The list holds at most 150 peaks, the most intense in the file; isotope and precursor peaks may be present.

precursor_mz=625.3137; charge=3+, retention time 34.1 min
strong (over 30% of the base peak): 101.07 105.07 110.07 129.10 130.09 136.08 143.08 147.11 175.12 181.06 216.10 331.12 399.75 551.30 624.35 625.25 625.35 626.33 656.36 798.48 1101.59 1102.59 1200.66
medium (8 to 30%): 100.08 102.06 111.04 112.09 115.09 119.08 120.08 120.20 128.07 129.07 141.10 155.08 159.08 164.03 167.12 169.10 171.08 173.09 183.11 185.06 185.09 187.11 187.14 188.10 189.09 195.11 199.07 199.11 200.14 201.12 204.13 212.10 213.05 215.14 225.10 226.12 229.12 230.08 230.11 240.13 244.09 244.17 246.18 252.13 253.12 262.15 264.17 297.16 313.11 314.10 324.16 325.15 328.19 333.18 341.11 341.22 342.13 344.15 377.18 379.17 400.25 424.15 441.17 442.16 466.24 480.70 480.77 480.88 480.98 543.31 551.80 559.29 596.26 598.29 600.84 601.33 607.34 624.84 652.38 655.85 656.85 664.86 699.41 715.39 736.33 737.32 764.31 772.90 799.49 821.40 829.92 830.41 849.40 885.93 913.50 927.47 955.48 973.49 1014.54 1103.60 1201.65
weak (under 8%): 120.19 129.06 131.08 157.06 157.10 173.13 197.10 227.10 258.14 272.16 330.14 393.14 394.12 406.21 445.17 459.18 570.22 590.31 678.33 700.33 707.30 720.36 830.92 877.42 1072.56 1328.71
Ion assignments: y1 +K = 147.11 | y3 +GE = 333.18 | y5 +PI = 543.31 | y5²⁺ = 272.16 | y6 +R = 699.41 | y7 +V = 798.48 | y7²⁺ = 399.75 | y10 +STD = 1101.59 | y10²⁺ = 551.30 | y11 +V = 1200.66 | y11²⁺ = 600.84 | y12 +Q = 1328.71 | y12²⁺ = 664.86 | y13²⁺ +T = 715.39 | y15²⁺ +DN = 829.92 | b2 +SQ = 216.10 | b3 +D = 331.12 | b4 +N = 445.17 | y1-H2O = 129.10 | y1-NH3 = 130.09 | y2-H2O = 258.14 | y12-H2O²⁺ = 655.85 | b2-NH3 = 199.07 | b3-H2O = 313.11 | b3-NH3 = 314.10 | a2 = 188.10 | internal NTQ = 344.15 | internal QDNT = 459.18 | imm(Q) = 101.07 | imm(E) = 102.06 | imm(R-NH3) = 112.09 | y7²⁺ isotope = 400.25 | y10²⁺ isotope = 551.80 | y11²⁺ isotope = 601.33 | y7 isotope = 799.49 | y10 isotope = 1102.59 | y10 2nd isotope = 1103.60
ID: SQDNTQVSTDVRPIGEK
Match probability: 99%
PTMs: none
Theoretical neutral mass: 1872.9177 Da
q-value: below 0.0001
Measured neutral mass: 1872.919 Da

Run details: Sample species: Drosophila melanogaster. Protease used: trypsin. Instrument: Q Exactive (fragmentation by HCD).